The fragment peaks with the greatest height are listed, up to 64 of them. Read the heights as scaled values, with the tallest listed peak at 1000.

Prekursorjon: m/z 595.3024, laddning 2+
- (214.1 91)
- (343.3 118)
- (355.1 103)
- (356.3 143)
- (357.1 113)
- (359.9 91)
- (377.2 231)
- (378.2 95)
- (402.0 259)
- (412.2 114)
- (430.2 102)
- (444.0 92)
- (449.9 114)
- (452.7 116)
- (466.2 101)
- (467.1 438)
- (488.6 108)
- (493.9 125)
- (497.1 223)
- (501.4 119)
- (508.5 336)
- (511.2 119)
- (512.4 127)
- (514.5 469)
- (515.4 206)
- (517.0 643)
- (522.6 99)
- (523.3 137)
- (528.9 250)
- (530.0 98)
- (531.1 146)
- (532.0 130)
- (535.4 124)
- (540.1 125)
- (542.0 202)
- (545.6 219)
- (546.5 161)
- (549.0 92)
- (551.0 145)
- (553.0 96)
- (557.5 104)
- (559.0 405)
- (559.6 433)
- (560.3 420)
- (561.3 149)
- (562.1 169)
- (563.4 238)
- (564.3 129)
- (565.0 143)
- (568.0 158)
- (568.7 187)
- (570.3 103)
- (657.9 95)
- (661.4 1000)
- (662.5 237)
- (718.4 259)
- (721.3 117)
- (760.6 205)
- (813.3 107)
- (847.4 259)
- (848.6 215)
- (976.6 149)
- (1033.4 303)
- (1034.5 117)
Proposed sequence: (cam)-VGESVFHTTR - 75%
Precursor neutral mass: 1188.590 Da
Assignments:
214.1 b2
343.3 b3
377.2 y3
412.2 b4-H2O
430.2 b4
508.5 b9++ or y9-H2O++
511.2 b5-H2O
514.5 y4
515.4 y4 iso1
661.4 y5
662.5 y5 iso1
760.6 y6
813.3 b7
847.4 y7
976.6 y8
1033.4 y9
1034.5 y9 iso1

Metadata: Species: Mus musculus. Sample details: material: heart ventricle lysate; treatment: no antibody (beads only). Protease for the digest: trypsin. The spectra come from LTQ Orbitrap Discovery, and fragmentation was by CID. Fragment masses are of low resolution, good to about 0.5 m/z.